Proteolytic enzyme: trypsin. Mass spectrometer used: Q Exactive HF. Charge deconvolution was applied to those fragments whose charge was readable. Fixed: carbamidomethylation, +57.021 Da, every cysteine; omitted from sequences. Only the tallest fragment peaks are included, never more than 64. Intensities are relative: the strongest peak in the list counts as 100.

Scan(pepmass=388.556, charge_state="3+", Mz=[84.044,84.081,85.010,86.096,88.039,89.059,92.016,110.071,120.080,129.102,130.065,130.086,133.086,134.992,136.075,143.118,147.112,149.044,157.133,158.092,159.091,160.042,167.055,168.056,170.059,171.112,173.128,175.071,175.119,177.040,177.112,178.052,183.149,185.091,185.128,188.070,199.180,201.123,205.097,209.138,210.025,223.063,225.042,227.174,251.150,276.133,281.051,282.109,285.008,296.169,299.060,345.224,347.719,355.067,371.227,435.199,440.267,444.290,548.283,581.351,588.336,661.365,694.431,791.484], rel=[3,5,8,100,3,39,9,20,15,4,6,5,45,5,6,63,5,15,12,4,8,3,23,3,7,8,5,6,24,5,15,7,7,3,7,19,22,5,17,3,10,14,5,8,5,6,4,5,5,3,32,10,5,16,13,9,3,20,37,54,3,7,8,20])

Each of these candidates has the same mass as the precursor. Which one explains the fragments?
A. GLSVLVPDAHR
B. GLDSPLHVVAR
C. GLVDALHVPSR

Chosen: B (GLDSPLHVVAR).

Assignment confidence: firm, 99%
Identified fragments:
immonium L/I	86.096
immonium D	88.039
immonium H	110.071
a2	143.118
y1-NH3	158.092
b2	171.112
y1	175.119
y3	345.224
y6^2	347.719
y4	444.290
y5	581.351
y6	694.431
y7	791.484